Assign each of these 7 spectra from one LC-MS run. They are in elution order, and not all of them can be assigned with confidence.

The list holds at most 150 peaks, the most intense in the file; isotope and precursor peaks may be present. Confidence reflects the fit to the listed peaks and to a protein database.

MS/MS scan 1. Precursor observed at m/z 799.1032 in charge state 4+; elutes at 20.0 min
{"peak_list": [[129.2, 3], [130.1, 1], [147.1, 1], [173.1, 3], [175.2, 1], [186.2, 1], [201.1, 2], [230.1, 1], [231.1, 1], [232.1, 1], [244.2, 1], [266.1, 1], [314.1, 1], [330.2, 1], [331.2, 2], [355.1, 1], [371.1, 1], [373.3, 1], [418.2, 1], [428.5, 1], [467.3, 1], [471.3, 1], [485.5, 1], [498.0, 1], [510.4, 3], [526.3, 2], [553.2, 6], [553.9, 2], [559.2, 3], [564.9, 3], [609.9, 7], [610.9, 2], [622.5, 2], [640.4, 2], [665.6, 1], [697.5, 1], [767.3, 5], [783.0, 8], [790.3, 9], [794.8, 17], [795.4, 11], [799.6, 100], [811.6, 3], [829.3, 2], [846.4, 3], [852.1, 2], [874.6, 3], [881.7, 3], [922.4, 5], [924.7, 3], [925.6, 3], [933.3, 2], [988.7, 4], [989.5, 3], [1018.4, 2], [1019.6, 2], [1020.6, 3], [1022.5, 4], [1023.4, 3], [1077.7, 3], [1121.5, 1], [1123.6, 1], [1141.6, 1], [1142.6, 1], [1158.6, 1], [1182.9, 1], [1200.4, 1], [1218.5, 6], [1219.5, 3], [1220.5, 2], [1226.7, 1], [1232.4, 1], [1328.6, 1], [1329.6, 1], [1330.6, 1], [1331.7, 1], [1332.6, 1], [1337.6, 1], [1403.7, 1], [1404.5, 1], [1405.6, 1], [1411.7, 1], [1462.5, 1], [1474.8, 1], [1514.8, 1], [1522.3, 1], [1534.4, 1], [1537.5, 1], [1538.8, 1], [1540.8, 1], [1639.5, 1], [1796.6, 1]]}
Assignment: KDSAFGSKHEAPSS[Phospho]PLAGQPCGDDQNASPSK (confidence 60%) or KDSAFGSKHEAPS[Phospho]SPLAGQPCGDDQNASPSK (confidence 20%) or KDS[Phospho]AFGSKHEAPSSPLAGQPCGDDQNASPSK (confidence 10%)
Peak annotations (top candidate):
* 609.9 = y12^2
* 1218.5 = y12
* 988.7 = b19^2
* 1022.5 = y30^3
* 129.2 = y1-H2O
* 846.4 = y8
* 1219.5 = y12 M+1
* 924.7 = b18^2
* 811.6 = b16-H3PO4^2
* 829.3 = y8-NH3
* 1018.4 = y10
* 1121.5 = y11
* 147.1 = y1
* 418.2 = y4
* 1141.6 = b11-NH3
* 244.2 = b2
* 1200.4 = y12-H2O
* 471.3 = y5-H2O
* 1158.6 = b11
* 1182.9 = b24-H3PO4^2
* 1142.6 = b11-NH3 M+1
* 1403.7 = y14
* 1328.6 = y13-H2O
* 1329.6 = y13-H2O M+1
* 1404.5 = y14 M+1
* 1411.7 = b14-H3PO4

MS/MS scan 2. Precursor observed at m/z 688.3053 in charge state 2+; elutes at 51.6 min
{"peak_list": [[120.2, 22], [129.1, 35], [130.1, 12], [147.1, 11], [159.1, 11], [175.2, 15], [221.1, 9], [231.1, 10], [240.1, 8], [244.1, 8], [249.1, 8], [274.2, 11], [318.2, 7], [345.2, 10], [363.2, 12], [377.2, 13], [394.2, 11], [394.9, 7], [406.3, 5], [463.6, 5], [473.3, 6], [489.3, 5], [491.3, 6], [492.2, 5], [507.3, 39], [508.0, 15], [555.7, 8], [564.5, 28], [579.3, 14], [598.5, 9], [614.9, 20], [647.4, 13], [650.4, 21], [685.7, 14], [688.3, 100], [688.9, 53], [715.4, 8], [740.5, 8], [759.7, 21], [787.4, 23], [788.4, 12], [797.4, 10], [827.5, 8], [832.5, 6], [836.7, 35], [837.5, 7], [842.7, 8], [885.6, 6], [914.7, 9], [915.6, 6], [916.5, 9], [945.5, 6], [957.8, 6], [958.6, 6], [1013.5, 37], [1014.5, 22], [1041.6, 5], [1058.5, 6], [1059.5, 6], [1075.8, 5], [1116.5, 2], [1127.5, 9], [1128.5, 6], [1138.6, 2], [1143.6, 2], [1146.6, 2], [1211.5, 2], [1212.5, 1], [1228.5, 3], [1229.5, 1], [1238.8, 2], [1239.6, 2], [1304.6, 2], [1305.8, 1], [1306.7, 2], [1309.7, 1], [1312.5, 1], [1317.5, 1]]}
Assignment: FTNPEHASDAMR (confidence 99%)
Peak annotations:
* 507.3 = y9^2
* 1013.5 = y9
* 564.5 = y10^2
* 787.4 = y7
* 1014.5 = y9 M+1
* 650.4 = y6
* 614.9 = y11^2
* 175.2 = y1
* 579.3 = y5
* 377.2 = y3
* 788.4 = y7 M+1
* 363.2 = b3
* 394.2 = y7^2
* 231.1 = b2-H2O
* 345.2 = b3-H2O
* 797.4 = b7
* 221.1 = a2
* 916.5 = y8
* 1127.5 = y10
* 249.1 = b2
* 1128.5 = y10 M+1
* 492.2 = y4
* 1228.5 = y11
* 1211.5 = y11-NH3
* 1229.5 = y11 M+1
* 1212.5 = y11-NH3 M+1

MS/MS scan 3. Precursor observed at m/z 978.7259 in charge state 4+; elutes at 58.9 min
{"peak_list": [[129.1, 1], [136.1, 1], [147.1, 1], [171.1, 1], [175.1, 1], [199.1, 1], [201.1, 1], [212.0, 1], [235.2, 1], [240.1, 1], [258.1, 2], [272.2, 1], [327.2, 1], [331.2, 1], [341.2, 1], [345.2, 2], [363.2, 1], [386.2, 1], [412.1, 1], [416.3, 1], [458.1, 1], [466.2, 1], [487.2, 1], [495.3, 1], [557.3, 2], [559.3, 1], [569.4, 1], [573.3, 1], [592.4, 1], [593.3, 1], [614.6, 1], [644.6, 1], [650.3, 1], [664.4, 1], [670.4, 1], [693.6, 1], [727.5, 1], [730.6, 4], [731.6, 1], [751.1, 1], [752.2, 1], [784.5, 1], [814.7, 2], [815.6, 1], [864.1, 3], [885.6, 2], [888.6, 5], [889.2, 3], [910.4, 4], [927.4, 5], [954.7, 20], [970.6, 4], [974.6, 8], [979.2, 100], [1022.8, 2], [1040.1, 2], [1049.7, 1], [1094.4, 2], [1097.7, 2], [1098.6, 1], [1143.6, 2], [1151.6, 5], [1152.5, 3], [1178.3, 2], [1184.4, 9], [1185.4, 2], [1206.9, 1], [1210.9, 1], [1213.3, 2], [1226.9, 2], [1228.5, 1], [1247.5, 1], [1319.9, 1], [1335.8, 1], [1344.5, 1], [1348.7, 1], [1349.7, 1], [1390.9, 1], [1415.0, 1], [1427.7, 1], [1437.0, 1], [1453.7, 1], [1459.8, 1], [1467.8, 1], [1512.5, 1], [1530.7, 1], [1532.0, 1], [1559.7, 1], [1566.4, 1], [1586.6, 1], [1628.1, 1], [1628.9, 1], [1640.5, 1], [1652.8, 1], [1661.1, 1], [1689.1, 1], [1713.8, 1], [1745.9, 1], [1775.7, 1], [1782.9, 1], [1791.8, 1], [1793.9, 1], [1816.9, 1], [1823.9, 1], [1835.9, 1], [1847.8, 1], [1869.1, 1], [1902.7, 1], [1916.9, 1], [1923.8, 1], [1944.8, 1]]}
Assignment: SSTSPCSTSKS[Phospho]PNREWEVLQPAPHQVITNLPEGVR (confidence 70%) or SSTSPCSTS[Phospho]KSPNREWEVLQPAPHQVITNLPEGVR (confidence 15%)
Peak annotations (top candidate):
* 954.7 = precursor-H3PO4^4
* 1184.4 = y31^3
* 974.6 = precursor-H2O^4
* 927.4 = y24^3
* 730.6 = y13^2
* 864.1 = b24-H3PO4^3
* 814.7 = y15^2
* 885.6 = y8
* 1178.3 = b22-H3PO4^2
* 1097.7 = y10
* 1022.8 = b18^2
* 1094.4 = b20-H3PO4^2
* 345.2 = b4-H2O
* 1040.1 = y19-H2O^2
* 258.1 = b3-H2O
* 557.3 = y5
* 1098.6 = y10 M+1
* 1206.9 = y21^2
* 784.5 = y7
* 1344.5 = b13
* 363.2 = b4
* 650.3 = b7
* 670.4 = y6
* 147.1 = a2
* 331.2 = y3
* 1944.8 = b17
* 1869.1 = y17

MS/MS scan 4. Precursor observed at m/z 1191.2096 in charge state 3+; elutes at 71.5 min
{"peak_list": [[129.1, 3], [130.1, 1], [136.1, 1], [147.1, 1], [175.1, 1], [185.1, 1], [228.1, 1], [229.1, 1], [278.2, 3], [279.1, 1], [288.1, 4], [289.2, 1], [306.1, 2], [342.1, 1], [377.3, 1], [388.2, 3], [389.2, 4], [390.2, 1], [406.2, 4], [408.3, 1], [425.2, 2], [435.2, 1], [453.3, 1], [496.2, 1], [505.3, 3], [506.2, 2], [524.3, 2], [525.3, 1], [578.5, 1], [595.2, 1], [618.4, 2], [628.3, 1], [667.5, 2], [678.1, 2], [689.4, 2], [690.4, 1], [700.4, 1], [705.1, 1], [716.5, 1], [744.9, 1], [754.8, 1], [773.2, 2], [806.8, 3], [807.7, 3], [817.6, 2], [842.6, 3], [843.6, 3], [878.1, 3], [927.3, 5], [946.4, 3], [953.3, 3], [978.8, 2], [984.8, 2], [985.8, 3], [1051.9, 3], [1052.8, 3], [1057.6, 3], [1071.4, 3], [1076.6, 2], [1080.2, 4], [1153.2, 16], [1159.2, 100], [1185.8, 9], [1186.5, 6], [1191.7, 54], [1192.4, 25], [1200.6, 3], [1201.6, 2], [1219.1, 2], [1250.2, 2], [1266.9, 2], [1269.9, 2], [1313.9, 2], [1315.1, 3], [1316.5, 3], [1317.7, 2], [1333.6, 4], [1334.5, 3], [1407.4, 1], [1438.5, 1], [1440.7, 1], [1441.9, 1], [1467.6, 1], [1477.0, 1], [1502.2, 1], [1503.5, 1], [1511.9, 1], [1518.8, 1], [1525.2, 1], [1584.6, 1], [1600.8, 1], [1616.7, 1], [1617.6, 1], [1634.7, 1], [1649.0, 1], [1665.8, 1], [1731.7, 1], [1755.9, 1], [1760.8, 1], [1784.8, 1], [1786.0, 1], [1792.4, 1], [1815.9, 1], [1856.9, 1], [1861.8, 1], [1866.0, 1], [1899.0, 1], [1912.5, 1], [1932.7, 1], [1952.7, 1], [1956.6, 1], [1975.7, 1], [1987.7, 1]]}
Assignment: ASFFAASDENHRPLS[Phospho]AASNSDQLEEQALVQMK (confidence 75%) or ASFFAAS[Phospho]DENHRPLSAASNSDQLEEQALVQMK (confidence 10%)
Peak annotations (top candidate):
* 406.2 = y3
* 288.1 = b3-H2O
* 1333.6 = b12
* 389.2 = y3-NH3
* 1057.6 = y9-H2O
* 129.1 = y1-H2O
* 1334.5 = b12 M+1
* 946.4 = y8
* 806.8 = b15-H3PO4^2
* 505.3 = y4
* 878.1 = b17-H3PO4^2
* 388.2 = y3-H2O
* 842.6 = b16-H3PO4^2
* 618.4 = y5
* 978.8 = b19-H3PO4^2
* 390.2 = y3-NH3 M+1

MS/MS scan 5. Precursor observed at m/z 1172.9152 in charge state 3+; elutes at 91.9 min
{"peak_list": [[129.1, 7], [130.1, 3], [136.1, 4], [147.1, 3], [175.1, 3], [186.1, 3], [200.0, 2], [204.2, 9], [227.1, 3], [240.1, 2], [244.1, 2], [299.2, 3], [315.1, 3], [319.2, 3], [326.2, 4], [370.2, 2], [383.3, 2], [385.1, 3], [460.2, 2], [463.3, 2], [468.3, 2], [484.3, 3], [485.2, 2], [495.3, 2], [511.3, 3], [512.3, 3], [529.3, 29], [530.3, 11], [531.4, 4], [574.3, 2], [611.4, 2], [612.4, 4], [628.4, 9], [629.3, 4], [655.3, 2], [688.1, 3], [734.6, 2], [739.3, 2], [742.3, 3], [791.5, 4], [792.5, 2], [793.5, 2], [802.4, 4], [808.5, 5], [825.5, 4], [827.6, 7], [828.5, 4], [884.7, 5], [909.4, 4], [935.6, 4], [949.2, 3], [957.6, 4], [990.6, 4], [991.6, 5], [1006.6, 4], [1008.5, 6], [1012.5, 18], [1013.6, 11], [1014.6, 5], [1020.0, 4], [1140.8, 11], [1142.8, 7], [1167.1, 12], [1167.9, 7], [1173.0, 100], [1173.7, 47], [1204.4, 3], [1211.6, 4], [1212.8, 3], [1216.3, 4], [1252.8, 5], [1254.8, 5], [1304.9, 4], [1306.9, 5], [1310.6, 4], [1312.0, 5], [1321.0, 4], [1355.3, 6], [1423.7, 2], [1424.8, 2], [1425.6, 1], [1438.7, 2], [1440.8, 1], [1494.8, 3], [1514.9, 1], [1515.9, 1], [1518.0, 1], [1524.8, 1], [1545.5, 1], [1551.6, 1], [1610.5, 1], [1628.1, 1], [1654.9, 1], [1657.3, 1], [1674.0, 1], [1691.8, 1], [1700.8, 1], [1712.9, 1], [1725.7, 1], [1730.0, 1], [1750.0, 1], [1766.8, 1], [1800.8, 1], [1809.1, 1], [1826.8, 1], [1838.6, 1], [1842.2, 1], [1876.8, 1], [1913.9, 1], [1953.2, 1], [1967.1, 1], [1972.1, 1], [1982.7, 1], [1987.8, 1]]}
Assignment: AVQADDAHTVWDTQ[Deamidated]DLFIDYAKPSSLVPLDGK (confidence 75%)
Peak annotations:
* 529.3 = y5
* 1012.5 = y10
* 1167.1 = precursor-H2O^3
* 1013.6 = y10 M+1
* 1140.8 = y11
* 530.3 = y5 M+1
* 204.2 = y2
* 628.4 = y6
* 129.1 = y1-H2O
* 1008.5 = b10
* 1355.3 = y24^2
* 808.5 = b8
* 884.7 = b16^2
* 1304.9 = y23^2
* 136.1 = imm(Y)
* 629.3 = y6 M+1
* 909.4 = b9
* 688.1 = y13^2
* 319.2 = y3
* 511.3 = y5-H2O
* 1494.8 = b27^2
* 147.1 = y1
* 299.2 = b3
* 655.3 = b12^2
* 611.4 = y6-NH3
* 370.2 = b4
* 1423.7 = y25^2
* 468.3 = b5-NH3
* 1657.3 = b30^2
* 1750.0 = y16

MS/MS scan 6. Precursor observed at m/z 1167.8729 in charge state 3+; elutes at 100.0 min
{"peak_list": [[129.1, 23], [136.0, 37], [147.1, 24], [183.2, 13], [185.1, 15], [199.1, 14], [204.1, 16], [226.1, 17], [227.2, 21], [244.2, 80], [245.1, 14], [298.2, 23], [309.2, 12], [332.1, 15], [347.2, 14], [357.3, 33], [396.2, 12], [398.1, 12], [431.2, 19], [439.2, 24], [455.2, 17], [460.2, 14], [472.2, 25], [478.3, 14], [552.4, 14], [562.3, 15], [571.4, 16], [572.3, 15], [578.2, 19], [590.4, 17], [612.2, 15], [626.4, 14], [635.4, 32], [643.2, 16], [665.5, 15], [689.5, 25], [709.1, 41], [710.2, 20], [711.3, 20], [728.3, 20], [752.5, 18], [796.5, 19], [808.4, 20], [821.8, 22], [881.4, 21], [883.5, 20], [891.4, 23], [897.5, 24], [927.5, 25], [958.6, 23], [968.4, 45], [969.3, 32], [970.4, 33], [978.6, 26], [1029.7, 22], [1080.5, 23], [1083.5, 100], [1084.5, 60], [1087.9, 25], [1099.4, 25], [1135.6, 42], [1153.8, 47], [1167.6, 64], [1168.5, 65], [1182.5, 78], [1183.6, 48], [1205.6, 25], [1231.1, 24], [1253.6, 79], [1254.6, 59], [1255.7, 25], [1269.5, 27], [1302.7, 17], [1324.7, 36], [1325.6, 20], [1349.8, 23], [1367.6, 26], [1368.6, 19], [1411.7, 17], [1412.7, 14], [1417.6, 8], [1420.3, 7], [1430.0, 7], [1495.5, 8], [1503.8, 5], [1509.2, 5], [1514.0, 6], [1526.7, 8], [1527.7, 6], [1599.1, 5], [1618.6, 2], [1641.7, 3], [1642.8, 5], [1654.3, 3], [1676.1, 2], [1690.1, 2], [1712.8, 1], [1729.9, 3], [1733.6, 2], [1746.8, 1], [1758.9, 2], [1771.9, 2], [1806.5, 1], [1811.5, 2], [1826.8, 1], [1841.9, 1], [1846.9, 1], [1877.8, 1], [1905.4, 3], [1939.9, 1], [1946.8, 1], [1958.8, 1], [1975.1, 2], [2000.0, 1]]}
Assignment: LLP[Oxidation]PNSSSSSFSYQFSDLDSAAVDSDMYDLPK with an M+2 precursor (confidence 45%) or LLPP[Oxidation]NSSSSSFSYQFSDLDSAAVDSDMYDLPK with an M+2 precursor (confidence 45%)
Peak annotations (top candidate):
* 1083.5 = y9
* 244.2 = y2
* 1253.6 = y11
* 1182.5 = y10
* 1084.5 = y9 M+1
* 1254.6 = y11 M+1
* 1183.6 = y10 M+1
* 968.4 = y8
* 136.0 = imm(Y)
* 1324.7 = y12
* 357.3 = y3
* 635.4 = y5
* 969.3 = y8 M+1
* 1367.6 = b26^2
* 978.6 = b18-H2O^2
* 472.2 = y4
* 147.1 = y1
* 129.1 = y1-H2O
* 881.4 = y7
* 227.2 = b2
* 1325.6 = y12 M+1
* 1411.7 = y13
* 226.1 = y2-H2O
* 455.2 = y4-NH3
* 1412.7 = y13 M+1
* 199.1 = a2
* 1526.7 = y14
* 1527.7 = y14 M+1
* 1641.7 = b15-NH3

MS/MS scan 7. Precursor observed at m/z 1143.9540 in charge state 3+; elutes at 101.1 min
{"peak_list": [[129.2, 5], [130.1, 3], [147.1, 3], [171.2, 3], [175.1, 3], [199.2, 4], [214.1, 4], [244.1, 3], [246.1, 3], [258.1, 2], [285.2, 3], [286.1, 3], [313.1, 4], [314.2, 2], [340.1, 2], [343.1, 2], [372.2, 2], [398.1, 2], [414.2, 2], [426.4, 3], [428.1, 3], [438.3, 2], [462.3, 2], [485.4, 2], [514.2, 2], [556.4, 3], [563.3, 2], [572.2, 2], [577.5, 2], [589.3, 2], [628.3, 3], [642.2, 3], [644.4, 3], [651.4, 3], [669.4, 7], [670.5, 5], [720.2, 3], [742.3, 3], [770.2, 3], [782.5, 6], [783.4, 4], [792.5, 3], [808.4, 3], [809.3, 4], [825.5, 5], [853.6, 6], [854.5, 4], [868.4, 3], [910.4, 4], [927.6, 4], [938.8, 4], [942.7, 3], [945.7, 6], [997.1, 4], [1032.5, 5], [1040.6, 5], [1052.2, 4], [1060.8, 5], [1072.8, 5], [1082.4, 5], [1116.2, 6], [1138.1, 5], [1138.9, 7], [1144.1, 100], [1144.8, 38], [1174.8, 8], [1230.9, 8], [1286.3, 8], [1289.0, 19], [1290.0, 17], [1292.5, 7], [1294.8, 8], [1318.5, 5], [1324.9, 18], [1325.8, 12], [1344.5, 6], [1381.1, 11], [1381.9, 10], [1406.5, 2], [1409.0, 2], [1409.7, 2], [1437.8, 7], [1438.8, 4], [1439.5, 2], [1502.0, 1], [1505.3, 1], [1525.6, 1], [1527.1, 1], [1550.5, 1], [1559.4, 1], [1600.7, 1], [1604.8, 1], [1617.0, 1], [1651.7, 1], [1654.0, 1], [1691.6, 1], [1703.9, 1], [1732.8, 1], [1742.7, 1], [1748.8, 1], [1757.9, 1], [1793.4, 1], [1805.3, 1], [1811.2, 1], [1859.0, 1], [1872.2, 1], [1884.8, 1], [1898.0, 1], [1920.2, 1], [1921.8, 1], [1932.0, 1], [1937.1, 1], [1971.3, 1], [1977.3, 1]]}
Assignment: AAAVDKLLAGDEIVAIN[Deamidated]DVSLSGFRQEAICLVK (confidence 60%) or AAAVDKLLAGDEIVAINDVSLSGFRQ[Deamidated]EAICLVK (confidence 25%)
Peak annotations (top candidate):
* 1289.0 = y24^2
* 1324.9 = y25^2
* 1381.1 = y26^2
* 1138.9 = y21^2
* 669.4 = b7
* 853.6 = b9
* 782.5 = b8
* 1138.1 = precursor-H2O^3
* 129.2 = y1-H2O
* 1032.5 = y19^2
* 1040.6 = b21^2
* 1082.4 = y20^2
* 854.5 = b9 M+1
* 313.1 = b4
* 910.4 = b10
* 214.1 = b3
* 997.1 = y18^2
* 147.1 = y1
* 428.1 = b5
* 285.2 = a4
* 556.4 = b6
* 651.4 = b7-H2O
* 246.1 = y2
* 628.3 = y6-H2O
* 589.3 = y16^3
* 462.3 = y4
* 1502.0 = y28^2
* 1559.4 = y29^2
* 1550.5 = y29-H2O^2
* 1527.1 = b30-H2O^2

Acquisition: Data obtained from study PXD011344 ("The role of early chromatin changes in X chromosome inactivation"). The sample originates from Mus musculus. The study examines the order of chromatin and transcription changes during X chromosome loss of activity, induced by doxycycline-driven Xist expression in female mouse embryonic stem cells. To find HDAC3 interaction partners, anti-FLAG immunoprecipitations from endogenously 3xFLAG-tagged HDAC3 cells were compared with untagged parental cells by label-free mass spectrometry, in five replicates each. Experimental condition: strain: TX1072 female embryonic stem cell line or derived clone; material: embryonic stem cell nuclear extract; extract: anti-FLAG immunoprecipitation, on-bead digest. Protease used: trypsin. Tandem mass spectra were obtained on Orbitrap Fusion by means of HCD fragmentation. Fragment tolerance: 0.5 m/z.